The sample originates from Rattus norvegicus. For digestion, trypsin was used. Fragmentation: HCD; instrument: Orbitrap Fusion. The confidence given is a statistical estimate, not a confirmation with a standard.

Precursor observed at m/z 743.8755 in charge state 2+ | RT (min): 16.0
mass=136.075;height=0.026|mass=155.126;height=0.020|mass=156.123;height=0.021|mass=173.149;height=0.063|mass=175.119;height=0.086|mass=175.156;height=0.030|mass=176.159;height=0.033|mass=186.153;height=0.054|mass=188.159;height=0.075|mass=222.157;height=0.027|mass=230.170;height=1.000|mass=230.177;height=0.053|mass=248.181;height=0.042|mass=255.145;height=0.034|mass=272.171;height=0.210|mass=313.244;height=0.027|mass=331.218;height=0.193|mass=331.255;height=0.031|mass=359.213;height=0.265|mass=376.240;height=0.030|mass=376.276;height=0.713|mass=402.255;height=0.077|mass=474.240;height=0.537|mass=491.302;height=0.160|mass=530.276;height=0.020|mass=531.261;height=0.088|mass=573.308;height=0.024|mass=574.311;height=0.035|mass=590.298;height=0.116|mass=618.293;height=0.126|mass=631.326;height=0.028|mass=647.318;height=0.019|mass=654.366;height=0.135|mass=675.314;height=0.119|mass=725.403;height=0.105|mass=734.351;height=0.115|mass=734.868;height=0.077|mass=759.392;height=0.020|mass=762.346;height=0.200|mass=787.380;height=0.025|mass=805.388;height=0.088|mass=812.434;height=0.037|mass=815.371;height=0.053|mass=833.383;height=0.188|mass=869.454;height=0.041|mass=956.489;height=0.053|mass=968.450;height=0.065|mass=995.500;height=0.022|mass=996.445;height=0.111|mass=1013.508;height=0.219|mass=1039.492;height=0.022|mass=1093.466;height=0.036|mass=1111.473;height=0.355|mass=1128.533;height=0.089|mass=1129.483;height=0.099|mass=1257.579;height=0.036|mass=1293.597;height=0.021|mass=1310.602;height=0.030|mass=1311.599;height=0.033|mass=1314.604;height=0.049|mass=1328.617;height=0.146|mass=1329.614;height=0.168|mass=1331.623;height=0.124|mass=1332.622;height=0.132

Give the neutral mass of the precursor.
1485.736 Da, i.e. (m/z − 1.00728) × 2.

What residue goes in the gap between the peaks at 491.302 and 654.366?
The peaks are 163.064 apart, matching tyrosine (Y) with residue mass 163.063.

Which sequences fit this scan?
[TMT6plex]-EDGSGSAYDK[TMT6plex]
Confidence in the match: 0.99

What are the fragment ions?
230.170: intact tag
376.276: y1
474.240: b2
1111.473: b9
359.213: b1
1013.508: y8
762.346: b6
331.218: a1
833.383: b7
491.302: y2
654.366: y3
618.293: b4
675.314: b5
590.298: a4
734.351: a6
996.445: b8
725.403: y4
1128.533: y9
805.388: a7
531.261: b3
734.868: parent-18^2
968.450: a8
956.489: y7
815.371: b7-18
869.454: y6
812.434: y5
1093.466: b9-18
136.075: Imm-Y
995.500: y8-18
647.318: a5

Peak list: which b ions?
b1, b2, b3, b4, b5, b6, b7, b8 and b9.